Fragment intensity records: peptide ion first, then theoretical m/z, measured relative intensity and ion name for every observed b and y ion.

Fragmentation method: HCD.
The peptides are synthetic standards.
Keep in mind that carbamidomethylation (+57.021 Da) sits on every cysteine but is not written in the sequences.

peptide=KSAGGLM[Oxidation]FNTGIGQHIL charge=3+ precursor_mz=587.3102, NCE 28
132.102	41.0% y1
245.186	14.0% y2
284.166	4.0% y5^2
287.171	7.0% b3
331.171	41.0% b7^2
340.708	9.0% y6^2
344.193	5.0% b4
369.219	4.0% y7^2
382.245	32.0% y3
401.214	7.0% b5
419.743	8.0% y8^2
512.250	31.0% b10^2
514.298	58.0% b6
540.761	11.0% b11^2
567.325	100.0% y5
661.334	57.0% b7
680.409	31.0% y6
737.430	76.0% y7
808.402	20.0% b8
838.478	43.0% y8
922.445	21.0% b9
952.521	11.0% y9
1080.514	20.0% b11
1099.589	8.0% y10

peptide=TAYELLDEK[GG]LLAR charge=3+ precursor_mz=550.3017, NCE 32
173.092	69.0% b2
175.119	23.0% y1
246.156	47.0% y2
336.155	10.0% b3
357.735	8.0% y5^2
359.240	57.0% y3
422.256	5.0% y6^2
465.198	11.0% b4
472.324	72.0% y4
479.769	13.0% y7^2
536.311	23.0% y8^2
578.282	8.0% b5
592.854	31.0% y9^2
657.375	9.0% y10^2
691.366	3.0% b6
714.462	31.0% y5
738.906	20.0% y11^2
774.425	3.0% y12^2
806.393	2.0% b7
843.505	32.0% y6
958.532	100.0% y7
1071.616	58.0% y8
1184.700	28.0% y9
1313.742	5.0% y10

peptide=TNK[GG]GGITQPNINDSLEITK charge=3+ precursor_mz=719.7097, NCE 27
147.113	7.0% y1
216.098	8.0% b2
248.160	16.0% y2
361.245	8.0% y3
393.709	6.0% b7^2
457.738	7.0% b8^2
458.236	29.0% b3
490.287	10.0% y4
515.257	4.0% b4
572.279	7.0% b5
603.371	5.0% y5
619.828	5.0% b11^2
622.330	100.0% y11^2
685.363	36.0% b6
686.359	17.0% y12^2
690.403	20.0% y6
786.410	16.0% b7
805.430	24.0% y7
850.447	9.0% y16^2
914.469	57.0% b8
919.473	78.0% y8
1032.557	31.0% y9
1146.600	18.0% y10
1243.653	79.0% y11

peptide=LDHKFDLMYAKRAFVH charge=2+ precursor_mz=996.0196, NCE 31
156.077	100.0% y1
255.145	17.0% y2
366.177	84.0% b3
494.272	52.0% b4
629.352	15.0% y5
641.341	35.0% b5
749.387	8.0% y12^2
756.367	34.0% b6
757.447	10.0% y6
813.435	37.0% y13^2
828.484	28.0% y7
868.951	8.0% b14^2
869.452	36.0% b7
881.964	93.0% y14^2
918.485	51.0% b15^2
991.547	43.0% y8
1000.492	15.0% b8
1122.588	35.0% y9
1235.672	44.0% y10
1350.699	40.0% y11
1497.767	66.0% y12
1625.862	14.0% y13

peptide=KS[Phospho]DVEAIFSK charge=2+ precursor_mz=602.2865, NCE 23
147.113	27.0% y1
234.145	70.3% y2
296.101	17.6% b2
381.213	100.0% y3
411.128	21.6% b3
494.297	20.3% y4
510.196	9.5% b4
565.334	40.5% y5
639.239	14.9% b5
694.377	32.4% y6
710.276	17.6% b6
793.445	31.1% y7
823.360	66.2% b7
908.472	33.8% y8
970.428	28.4% b8
1057.460	17.6% b9
1075.471	68.9% y9

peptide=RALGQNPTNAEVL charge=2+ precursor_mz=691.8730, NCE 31
132.102	6.0% y1
228.146	2.0% b2
231.170	25.0% y2
320.680	1.0% b6^2
341.230	6.0% b3
360.213	2.0% y3
369.206	2.0% b7^2
398.251	2.0% b4
419.730	6.0% b8^2
476.752	9.0% b9^2
512.270	100.0% b10^2
526.310	13.0% b5
576.791	19.0% b11^2
626.326	3.0% b12^2
640.353	50.0% b6
737.405	1.0% b7
743.393	3.0% y7
838.453	17.0% b8
952.496	15.0% b9
1023.533	14.0% b10
1152.576	61.0% b11
1251.644	3.0% b12

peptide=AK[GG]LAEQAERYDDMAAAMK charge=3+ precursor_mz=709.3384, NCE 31
147.113	14.0% y1
278.153	15.0% y2
314.182	14.0% b2
349.190	7.0% y3
420.228	5.0% y4
427.266	10.0% b3
491.265	2.0% y5
498.303	2.0% b4
586.265	2.0% y10^2
622.305	9.0% y6
627.346	2.0% b5
650.787	2.0% y11^2
686.305	10.0% y12^2
737.332	4.0% y7
750.334	12.0% y13^2
752.855	3.0% b12^2
814.856	16.0% y14^2
850.374	61.0% y15^2
852.359	2.0% y8
853.894	6.0% b14^2
889.412	5.0% b15^2
906.916	100.0% y16^2
1027.985	2.0% y17^2

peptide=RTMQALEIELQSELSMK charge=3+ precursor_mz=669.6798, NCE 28
147.113	6.0% y1
278.153	6.0% y2
294.650	16.0% b5^2
351.192	6.0% b6^2
365.185	21.0% y3
415.713	15.0% b7^2
517.255	6.0% b4
536.776	9.0% b9^2
588.292	25.0% b5
607.312	15.0% y5
694.344	53.0% y6
701.376	39.0% b6
822.403	38.0% y7
830.419	100.0% b7
935.487	45.0% y8
943.503	32.0% b8
1064.529	30.0% y9
1072.546	47.0% b9
1177.613	15.0% y10
1185.630	7.0% b10